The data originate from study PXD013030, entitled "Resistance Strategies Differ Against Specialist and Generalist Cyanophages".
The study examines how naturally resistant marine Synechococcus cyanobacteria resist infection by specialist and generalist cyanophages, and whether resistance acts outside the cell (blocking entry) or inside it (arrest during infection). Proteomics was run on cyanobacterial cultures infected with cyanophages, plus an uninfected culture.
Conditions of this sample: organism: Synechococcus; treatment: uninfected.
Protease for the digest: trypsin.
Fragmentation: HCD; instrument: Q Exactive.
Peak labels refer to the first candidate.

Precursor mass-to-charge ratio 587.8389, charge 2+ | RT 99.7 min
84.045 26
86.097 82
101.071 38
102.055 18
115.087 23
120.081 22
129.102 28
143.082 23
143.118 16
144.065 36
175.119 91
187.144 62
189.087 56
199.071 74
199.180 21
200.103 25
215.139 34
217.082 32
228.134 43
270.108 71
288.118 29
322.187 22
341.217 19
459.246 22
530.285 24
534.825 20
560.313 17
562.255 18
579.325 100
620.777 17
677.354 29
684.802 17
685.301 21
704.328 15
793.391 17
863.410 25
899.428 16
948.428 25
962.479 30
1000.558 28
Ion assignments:
175.119  y1 +R
1000.558  b9
579.325  prec-17^2
228.134  int. GIG
84.045  imm. E-18
86.097  imm. L/I
101.071  imm. Q
102.055  imm. E
120.081  imm. F
Sequence: RIFQGIGVER, tentative, 60%